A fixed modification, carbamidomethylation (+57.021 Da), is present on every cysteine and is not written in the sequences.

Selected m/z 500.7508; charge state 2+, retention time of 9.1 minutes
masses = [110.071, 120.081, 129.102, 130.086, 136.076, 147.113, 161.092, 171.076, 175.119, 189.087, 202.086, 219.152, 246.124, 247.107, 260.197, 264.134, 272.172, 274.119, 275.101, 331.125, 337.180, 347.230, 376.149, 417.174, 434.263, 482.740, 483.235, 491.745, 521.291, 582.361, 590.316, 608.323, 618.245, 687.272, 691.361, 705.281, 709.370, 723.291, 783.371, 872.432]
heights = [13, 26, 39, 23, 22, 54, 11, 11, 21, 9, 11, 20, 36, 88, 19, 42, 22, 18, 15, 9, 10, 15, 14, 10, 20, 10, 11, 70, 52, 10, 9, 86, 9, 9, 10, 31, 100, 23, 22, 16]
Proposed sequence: QYTSSSSIK
P(correct): 99%
PTMs: none
Explained intensity: 65%
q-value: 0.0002
Taxon: Bos taurus
Peak identities:
  129.10 y1-H2O
  130.09 y1-NH3
  136.08 Imm-Y
  147.11 y1
  161.09 int TS-CO
  171.08 int TS-H2O
  189.09 int TS
  260.20 y2
  264.13 a2
  274.12 b2-H2O
  275.10 b2-NH3
  347.23 y3
  376.15 b3-NH3
  434.26 y4
  491.75 precursor-H2O²⁺
  521.29 y5
  590.32 y6-H2O
  608.32 y6
  691.36 y7-H2O
  709.37 y7
  723.29 b7-H2O
  872.43 y8

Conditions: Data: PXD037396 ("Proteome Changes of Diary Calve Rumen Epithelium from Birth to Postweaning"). The origin of the sample is Bos taurus. Experimental condition: strain: Holstein; material: rumen epithelium. Protease: trypsin. Spectra were recorded on Q Exactive HF using HCD fragmentation.